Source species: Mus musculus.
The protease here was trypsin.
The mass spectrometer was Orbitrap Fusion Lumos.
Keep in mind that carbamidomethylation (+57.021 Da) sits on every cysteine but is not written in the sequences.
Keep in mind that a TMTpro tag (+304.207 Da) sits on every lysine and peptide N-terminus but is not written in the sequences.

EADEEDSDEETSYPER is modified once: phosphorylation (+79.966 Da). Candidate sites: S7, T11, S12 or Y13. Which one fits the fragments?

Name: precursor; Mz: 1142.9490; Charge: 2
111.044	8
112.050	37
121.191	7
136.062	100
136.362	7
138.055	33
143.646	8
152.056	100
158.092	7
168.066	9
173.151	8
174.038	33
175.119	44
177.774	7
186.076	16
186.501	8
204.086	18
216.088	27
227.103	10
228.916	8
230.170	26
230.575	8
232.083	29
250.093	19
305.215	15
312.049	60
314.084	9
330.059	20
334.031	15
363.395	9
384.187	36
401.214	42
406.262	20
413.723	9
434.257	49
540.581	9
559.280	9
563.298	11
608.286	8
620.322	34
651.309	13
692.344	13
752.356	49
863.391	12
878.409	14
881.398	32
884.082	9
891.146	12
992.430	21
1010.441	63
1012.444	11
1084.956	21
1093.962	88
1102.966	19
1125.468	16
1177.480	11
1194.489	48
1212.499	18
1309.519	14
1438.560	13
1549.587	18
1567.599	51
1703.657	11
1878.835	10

The assignment to S7 agrees with y6 at 752.356, y7 at 881.398 and y8 at 1010.441, while the assignment to T11 does not. When tested against y6 at 752.356, y7 at 881.398 and y8 at 1010.441, the placement at S7 holds and the placement at S12 does not. Ion evidence (y6 at 752.356, y7 at 881.398 and y8 at 1010.441) fits S7, not Y13. The site of modification is S7; the peptide is EADEEDS(+79.97)DEETSYPER.

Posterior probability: 0.99
Peak assignments: 158.092 = y1-17, 175.119 = y1, 227.103 = internal PE, 305.215 = tag ion, 384.187 = y3-17, 401.214 = y3, 406.262 = a1, 434.257 = b1, 620.322 = b3, 651.309 = y5, 752.356 = y6, 863.391 = y7-18, 878.409 = b5, 881.398 = y7, 992.430 = y8-18, 1010.441 = y8, 1093.962 = prec-98^2, 1125.468 = y9, 1177.480 = b8-98, 1194.489 = y10-98, 1309.519 = y11-98, 1438.560 = y12-98, 1567.599 = y13-98